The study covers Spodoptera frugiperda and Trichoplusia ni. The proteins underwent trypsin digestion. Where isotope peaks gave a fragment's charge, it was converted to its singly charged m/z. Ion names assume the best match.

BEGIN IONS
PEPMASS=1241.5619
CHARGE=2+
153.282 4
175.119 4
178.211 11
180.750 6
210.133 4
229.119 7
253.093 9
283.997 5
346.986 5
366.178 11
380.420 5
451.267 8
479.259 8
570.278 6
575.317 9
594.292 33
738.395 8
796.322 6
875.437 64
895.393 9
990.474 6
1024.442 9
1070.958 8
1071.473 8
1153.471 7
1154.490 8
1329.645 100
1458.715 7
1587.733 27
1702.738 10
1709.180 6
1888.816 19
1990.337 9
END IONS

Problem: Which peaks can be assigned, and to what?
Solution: 175.119: y1, 575.317: y5, 875.437: y7, 990.474: y8, 1329.645: y11, 1587.733: y13, 1702.738: y14, 1888.816: y15, 1070.958: y17++, 229.119: b2, 479.259: b4, 594.292: b5, 895.393: b7, 1024.442: b8, 1153.471: b9, 1154.490: b19++, 451.267: a4, 253.093: internal HD, 366.178: internal LHD

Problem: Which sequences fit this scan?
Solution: VELHDWDEEPELDHYSIAER
Chance of being right: 99%

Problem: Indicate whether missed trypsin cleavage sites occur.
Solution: Count: 0.

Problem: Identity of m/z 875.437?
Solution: Ion y7 is the peak at m/z 875.437: the last 7 residues (HYSIAER), charge 1+.

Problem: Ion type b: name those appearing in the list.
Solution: b2, b4, b5, b7, b8, b9 and b19.